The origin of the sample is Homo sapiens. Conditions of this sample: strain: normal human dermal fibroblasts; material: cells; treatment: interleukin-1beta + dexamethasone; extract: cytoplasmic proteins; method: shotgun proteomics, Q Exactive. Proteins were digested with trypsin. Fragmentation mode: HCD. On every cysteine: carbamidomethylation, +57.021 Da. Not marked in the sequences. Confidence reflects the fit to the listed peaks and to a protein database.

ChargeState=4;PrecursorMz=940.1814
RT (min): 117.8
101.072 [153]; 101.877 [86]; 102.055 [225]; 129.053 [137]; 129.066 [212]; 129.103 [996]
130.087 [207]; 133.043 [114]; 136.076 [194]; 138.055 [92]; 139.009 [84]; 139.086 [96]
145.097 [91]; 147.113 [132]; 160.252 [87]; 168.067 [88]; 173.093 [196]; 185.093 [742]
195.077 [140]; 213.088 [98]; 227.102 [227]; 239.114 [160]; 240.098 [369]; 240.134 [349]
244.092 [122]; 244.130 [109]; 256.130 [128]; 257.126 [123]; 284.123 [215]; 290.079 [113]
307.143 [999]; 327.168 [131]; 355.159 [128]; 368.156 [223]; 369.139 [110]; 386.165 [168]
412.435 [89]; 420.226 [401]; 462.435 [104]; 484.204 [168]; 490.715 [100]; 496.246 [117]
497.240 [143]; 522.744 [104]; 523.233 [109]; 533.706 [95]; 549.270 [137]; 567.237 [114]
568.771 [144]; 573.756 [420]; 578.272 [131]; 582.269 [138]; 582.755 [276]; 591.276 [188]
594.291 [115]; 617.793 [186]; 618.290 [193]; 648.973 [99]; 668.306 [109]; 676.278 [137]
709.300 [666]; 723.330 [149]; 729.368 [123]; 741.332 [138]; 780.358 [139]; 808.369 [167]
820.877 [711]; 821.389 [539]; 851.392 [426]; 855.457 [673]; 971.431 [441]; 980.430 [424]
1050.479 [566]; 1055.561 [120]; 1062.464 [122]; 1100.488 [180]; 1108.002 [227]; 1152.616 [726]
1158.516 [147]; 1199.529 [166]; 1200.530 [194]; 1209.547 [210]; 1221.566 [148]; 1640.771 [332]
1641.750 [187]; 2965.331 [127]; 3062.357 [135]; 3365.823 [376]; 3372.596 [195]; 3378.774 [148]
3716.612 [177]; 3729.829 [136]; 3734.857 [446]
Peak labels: 147.113 y1 +K | 307.143 y2 +C | 420.226 y3 +L | 549.270 y4 +E | 709.300 y5 +C | 355.159 y5 2+ | 808.369 y6 +V | 971.431 y7 +Y | 1100.488 y8 +E | 1199.529 y9 +V | 1640.771 y13 | 820.877 y13 2+ | 1050.479 y18 2+ | 1158.516 y20 2+ +TN(deam) | 3372.596 y31 | 257.126 b2 +QQ | 386.165 b3 +E | 1108.002 b22 2+ | 129.103 y1-H2O | 130.087 y1-NH3 | 1200.530 y21-NH3 2+ | 239.114 b2-H2O | 240.098 b2-NH3 | 368.156 b3-H2O | 369.139 b3-NH3 | 496.246 b4-H2O | 497.240 b4-NH3 | 594.291 b5-NH3 | 723.330 b6-NH3 | 780.358 b7-NH3 | 851.392 b8-NH3 | 980.430 b9-NH3 | 490.715 b9-NH3 2+ | 591.276 b11-H2O 2+ | 1641.750 b16-NH3 | 101.072 a1 | 129.066 internal-GA | 145.097 internal-TA-CO | 173.093 internal-TA | 185.093 internal-PS | 213.088 internal-DP | 227.102 internal-PE | 244.130 internal-TAA | 284.123 internal-PEG | 290.079 internal-CE | 484.204 internal-PEGAE | 102.055 immonium E | 133.043 immonium C(cam) | 136.076 immonium Y
Shortlist:
#1 QQEKPEGAETTAATTN(deam)GSLSDPSKEVEYVCELCK 0.90
Formula: C155H249N41O63S2
Calculated monoisotopic mass: 3756.6982 Da
Share of listed intensity explained: 61%
Bonds covered: 15 of 33
From protein: LIM and cysteine-rich domains protein 1 (LMCD1, Q9NZU5)
Position in protein: 214-247
Neutral mass: 3756.696 Da
Order not shown by the fragments: K4-T14, T15-N16, G17-D21, S23-E25